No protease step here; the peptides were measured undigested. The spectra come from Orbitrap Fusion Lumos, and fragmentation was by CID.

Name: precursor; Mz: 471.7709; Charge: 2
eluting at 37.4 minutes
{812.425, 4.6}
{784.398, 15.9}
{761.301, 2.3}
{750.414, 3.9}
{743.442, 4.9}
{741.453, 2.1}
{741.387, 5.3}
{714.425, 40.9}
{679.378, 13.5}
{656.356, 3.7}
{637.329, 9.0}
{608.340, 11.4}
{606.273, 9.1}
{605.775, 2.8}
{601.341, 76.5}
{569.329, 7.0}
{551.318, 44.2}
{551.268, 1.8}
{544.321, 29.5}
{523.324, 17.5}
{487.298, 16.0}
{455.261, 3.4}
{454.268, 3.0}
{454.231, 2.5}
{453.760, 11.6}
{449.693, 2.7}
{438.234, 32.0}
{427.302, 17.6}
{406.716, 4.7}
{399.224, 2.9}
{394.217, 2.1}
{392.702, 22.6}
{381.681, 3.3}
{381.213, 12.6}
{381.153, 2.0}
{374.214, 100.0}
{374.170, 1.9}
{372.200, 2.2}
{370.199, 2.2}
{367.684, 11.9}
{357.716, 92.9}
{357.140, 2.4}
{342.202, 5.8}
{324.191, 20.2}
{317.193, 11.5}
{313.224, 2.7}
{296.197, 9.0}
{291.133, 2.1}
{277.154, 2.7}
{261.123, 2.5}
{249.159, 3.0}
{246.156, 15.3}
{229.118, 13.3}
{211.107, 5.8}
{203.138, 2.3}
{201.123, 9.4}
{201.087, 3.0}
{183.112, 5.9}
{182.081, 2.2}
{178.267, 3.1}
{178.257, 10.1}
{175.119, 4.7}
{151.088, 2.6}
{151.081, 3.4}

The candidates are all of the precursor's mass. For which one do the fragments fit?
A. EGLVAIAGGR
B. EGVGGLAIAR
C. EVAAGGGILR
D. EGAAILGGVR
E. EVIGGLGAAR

EVIGGLGAAR, choice E.

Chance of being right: 99%
Explained peaks: 374.214 = y4, 357.716 = y8++, 601.341 = y7, 551.318 = b6-H2O, 714.425 = y8, 438.234 = b5-H2O, 544.321 = y6, 324.191 = b3-H2O, 487.298 = y5, 246.156 = y2, 679.378 = b8-H2O, 229.118 = b2, 381.213 = b4-H2O, 317.193 = y3, 608.340 = b7-H2O, 201.123 = a2, 569.329 = b6, 342.202 = b3, 211.107 = b2-H2O, 175.119 = y1, 750.414 = b9-H2O, 399.224 = b4